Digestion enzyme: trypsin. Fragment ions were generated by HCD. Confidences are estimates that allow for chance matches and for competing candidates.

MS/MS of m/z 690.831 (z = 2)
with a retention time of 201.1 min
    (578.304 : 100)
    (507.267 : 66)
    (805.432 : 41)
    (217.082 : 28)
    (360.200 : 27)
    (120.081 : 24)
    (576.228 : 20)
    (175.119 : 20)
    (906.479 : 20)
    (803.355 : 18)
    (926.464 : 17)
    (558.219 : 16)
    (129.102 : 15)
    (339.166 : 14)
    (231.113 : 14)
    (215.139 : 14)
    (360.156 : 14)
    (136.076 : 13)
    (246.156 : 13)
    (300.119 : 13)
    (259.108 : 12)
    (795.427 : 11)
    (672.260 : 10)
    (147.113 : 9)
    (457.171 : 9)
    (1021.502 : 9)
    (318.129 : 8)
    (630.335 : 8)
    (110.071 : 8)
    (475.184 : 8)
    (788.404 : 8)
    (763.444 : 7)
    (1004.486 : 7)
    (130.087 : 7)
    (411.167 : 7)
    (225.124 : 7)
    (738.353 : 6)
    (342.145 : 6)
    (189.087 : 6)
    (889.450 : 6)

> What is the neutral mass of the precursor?
By the relation M = (m/z − 1.00728) × 2, M is 1379.647 Da.

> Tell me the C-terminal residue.
Arginine, symbol R.

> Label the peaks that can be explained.
y1 at 175.119, y2 at 246.156, y3 at 360.200, y4 at 507.267, y5 at 578.304, y7 at 805.432, y8 at 906.479, y9 at 1021.502, b2 at 259.108, b3 at 360.156, b4 at 475.184, b5 at 576.228, b7 at 803.355, y7-NH3 at 788.404, y8-NH3 at 889.450, y9-NH3 at 1004.486, b3-H2O at 342.145, b4-H2O at 457.171, b5-H2O at 558.219, b6-H2O at 672.260, a2 at 231.113, int TD-CO at 189.087, int TD at 217.082, int TDT-H2O at 300.119, int TDT at 318.129, immonium F at 120.081

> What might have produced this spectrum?
[-17.0265]-QFTDTNLAFNAR
Probability: 99%
Close rivals: nothing close